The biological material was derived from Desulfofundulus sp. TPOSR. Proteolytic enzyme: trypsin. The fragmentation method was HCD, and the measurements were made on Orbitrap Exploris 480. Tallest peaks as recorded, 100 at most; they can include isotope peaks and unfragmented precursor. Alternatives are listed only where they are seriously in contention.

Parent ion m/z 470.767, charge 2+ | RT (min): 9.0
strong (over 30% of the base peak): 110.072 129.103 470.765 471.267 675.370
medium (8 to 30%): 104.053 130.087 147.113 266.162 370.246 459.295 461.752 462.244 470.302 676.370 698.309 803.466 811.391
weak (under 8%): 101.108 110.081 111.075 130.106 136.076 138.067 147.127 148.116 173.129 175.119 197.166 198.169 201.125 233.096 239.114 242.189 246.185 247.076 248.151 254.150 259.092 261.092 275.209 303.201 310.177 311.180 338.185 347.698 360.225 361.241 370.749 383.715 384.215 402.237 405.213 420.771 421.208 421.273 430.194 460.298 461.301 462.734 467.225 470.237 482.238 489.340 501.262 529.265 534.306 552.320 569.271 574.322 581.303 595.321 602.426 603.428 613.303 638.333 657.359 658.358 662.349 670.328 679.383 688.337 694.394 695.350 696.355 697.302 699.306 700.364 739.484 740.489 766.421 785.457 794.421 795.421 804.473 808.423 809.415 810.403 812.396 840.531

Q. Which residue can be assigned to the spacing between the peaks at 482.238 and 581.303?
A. The residue mass of valine (V) is 99.068, which matches the gap of 99.065.

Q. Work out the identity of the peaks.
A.
mz,ion
147.113,y1
246.185,y2
303.201,y3
360.225,y4
459.295,y5
574.322,y6
675.370,y7
338.185,y7(2+)
803.466,y8
402.237,y8(2+)
266.162,b2
482.238,b4
581.303,b5
638.333,b6
695.350,b7
794.421,b8
129.103,y1-H2O
130.087,y1-NH3
657.359,y7-H2O
785.457,y8-H2O
248.151,b2-H2O
766.421,a8
470.765,p(2+)
101.108,immonium K
110.072,immonium H
111.075,immonium H M+1
130.106,y1-H2O M+1
148.116,y1 M+1
460.298,y5 M+1
461.301,y5 M+2
471.267,p(2+) M+1
658.358,y7-H2O M+1
676.370,y7 M+1
696.355,b7 M+1
795.421,b8 M+1
804.473,y8 M+1

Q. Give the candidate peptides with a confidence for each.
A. HKTDVGGVK, probability 0.99

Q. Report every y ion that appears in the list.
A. y1, y2, y3, y4, y5, y6, y7 and y8.